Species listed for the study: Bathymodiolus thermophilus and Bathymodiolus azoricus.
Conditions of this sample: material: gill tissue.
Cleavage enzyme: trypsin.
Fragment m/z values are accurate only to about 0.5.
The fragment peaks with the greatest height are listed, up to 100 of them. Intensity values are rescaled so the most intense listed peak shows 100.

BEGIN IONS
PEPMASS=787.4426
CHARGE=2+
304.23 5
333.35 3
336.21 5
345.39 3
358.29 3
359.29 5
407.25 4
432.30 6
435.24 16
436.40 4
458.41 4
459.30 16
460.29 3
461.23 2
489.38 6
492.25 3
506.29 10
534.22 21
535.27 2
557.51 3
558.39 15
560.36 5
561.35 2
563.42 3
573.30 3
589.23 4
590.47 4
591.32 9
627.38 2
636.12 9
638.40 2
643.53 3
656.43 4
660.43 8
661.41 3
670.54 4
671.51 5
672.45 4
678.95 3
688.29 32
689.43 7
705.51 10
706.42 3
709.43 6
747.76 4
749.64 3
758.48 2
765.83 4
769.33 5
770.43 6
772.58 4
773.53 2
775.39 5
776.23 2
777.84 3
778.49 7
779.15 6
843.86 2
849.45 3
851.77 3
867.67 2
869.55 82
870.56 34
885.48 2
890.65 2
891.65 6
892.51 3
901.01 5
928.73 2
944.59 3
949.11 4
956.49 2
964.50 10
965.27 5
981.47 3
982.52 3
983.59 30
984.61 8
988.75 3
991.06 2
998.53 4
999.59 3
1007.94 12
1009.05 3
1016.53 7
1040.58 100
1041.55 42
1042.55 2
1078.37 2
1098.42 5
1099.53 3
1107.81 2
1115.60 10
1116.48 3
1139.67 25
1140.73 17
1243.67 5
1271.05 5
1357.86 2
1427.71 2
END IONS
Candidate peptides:
#1 VGFMVGNPTLVGALAK (0.99)
PTMs: none; Molecular formula: C72H120N18O19S; Mass error: +0.5 ppm; Matched intensity: 71%; Bonds covered: 12 of 15; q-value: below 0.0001; Neutral mass: 1572.871 Da
Peaks accounted for: [(459.30, "y5+"), (558.39, "y6+"), (671.51, "y7+"), (772.58, "y8+"), (869.55, "y9+"), (983.59, "y10+"), (1040.58, "y11+"), (1139.67, "y12+"), (636.12, "y13++"), (709.43, "y14++"), (304.23, "b3+"), (435.24, "b4+"), (534.22, "b5+"), (591.32, "b6+"), (705.51, "b7+"), (1016.53, "b10+"), (1115.60, "b11+"), (1243.67, "b13+"), (1427.71, "b15+"), (573.30, "b6-H2O+"), (688.29, "b7-NH3+"), (885.48, "b9-H2O+"), (998.53, "b10-H2O+"), (407.25, "a4+"), (506.29, "a5+"), (778.49, "parent-H2O++"), (436.40, "b4+ iso1"), (460.29, "y5+ iso1"), (535.27, "b5+ iso1"), (689.43, "b7-NH3+ iso1"), (706.42, "b7+ iso1"), (773.53, "y8+ iso1"), (870.56, "y9+ iso1"), (984.61, "y10+ iso1"), (1041.55, "y11+ iso1"), (1116.48, "b11+ iso1"), (1140.73, "y12+ iso1")]